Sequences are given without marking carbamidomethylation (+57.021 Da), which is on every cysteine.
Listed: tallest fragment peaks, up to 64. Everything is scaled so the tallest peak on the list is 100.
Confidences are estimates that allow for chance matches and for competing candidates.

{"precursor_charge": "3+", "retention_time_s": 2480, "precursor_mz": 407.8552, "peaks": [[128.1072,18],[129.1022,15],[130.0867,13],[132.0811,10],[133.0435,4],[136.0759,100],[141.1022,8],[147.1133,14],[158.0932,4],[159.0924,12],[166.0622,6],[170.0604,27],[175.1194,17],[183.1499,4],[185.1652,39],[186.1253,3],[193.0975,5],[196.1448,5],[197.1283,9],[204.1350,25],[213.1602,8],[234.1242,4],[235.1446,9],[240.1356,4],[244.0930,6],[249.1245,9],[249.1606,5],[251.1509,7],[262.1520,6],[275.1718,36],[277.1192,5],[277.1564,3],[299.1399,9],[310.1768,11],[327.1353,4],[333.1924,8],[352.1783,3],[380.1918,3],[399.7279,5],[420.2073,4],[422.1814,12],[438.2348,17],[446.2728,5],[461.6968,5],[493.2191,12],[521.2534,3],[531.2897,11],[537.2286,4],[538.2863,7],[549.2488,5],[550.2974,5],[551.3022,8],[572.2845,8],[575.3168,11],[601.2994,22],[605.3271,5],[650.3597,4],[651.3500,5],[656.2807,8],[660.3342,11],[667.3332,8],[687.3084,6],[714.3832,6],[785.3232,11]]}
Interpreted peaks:
175.12 → y1 +R
262.15 → y2 +S
422.18 → y3 +C
493.22 → y4 +A
656.28 → y5 +Y
785.32 → y6 +E
461.70 → y7^2 +H
158.09 → y1-NH3
380.19 → int(LHE)
133.04 → imm C(cam)
136.08 → imm Y
159.09 → imm W
Possible sequences:
  WLHEYACSR, 99%
PTMs: only the fixed ones
Calculated monoisotopic mass: 1220.5397 Da
Error: +3.3 ppm
Explained intensity: 28%
Backbone bonds with an ion: 7 of 8
From protein: leucine--tRNA ligase (A0A8R2M102)
Position in protein: 562-570
Measured neutral mass: 1220.544 Da

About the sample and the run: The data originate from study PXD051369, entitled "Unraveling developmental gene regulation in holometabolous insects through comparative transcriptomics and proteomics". Species of origin: Bombyx mori. Proteins were proteolysed with trypsin. MS instrument: Orbitrap Exploris 480 | fragmentation: HCD.